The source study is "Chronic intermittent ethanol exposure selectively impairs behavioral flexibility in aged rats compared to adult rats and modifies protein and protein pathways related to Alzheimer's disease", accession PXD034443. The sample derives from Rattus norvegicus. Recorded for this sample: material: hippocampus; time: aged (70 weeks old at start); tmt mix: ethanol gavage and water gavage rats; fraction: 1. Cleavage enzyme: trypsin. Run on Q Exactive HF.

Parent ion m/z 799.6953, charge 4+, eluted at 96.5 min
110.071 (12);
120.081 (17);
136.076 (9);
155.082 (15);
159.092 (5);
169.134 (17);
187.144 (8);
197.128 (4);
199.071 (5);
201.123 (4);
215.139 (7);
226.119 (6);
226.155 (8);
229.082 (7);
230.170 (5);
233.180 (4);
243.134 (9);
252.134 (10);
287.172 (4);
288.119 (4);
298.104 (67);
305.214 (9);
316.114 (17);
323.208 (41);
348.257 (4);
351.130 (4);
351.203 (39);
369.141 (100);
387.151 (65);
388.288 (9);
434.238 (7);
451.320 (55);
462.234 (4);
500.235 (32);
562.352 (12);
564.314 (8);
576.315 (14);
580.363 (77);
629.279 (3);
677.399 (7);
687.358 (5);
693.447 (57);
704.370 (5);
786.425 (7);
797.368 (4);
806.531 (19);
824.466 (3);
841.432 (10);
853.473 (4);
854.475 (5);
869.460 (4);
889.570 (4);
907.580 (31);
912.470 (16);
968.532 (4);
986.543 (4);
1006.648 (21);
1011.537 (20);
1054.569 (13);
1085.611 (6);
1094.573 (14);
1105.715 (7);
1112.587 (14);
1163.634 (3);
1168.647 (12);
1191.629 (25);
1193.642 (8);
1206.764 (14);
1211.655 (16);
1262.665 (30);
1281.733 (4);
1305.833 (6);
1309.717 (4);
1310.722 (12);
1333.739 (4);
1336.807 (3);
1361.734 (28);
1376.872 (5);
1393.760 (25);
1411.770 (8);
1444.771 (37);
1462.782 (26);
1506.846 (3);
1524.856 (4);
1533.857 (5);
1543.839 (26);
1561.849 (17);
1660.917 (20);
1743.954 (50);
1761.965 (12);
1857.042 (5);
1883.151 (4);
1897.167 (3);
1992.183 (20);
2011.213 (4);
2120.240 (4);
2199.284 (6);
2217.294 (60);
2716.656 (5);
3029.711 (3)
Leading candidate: (+42.01)-GESALEPGPVPGAPAGGPVHAVTVVTLLEK(+304.21) (very strong)
Modifications: acetylation on the N-terminus and a TMTpro tag on K30
Calculated monoisotopic mass: 3194.7512 Da
Share of listed intensity explained: 54%
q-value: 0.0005
Observed mass: 3194.752 Da
Order not shown by the fragments: G1-E2, P7-V10, G12-A13, P14-H20
Ion assignments: 451.320 y1 | 580.363 y2 | 693.447 y3 | 806.531 y4 | 907.580 y5 | 1006.648 y6 | 1105.715 y7 | 1206.764 y8 | 1305.833 y9 | 1376.872 y10 | 1992.183 y17 | 2120.240 y19 | 2217.294 y20 | 229.082 b2 | 316.114 b3 | 387.151 b4 | 500.235 b5 | 629.279 b6 | 562.352 y2-H2O | 889.570 y5-H2O | 2199.284 y20-H2O | 298.104 b3-H2O | 369.141 b4-H2O | 288.119 a3 | 155.082 int. PG | 169.134 int. PV-CO | 187.144 int. TL-CO | 197.128 int. PV | 201.123 int. VT | 215.139 int. TL | 226.119 int. PGA | 243.134 int. LE | 252.134 int. PGP | 351.203 int. PGPV | 110.071 Imm-H | 305.214 cleaved tag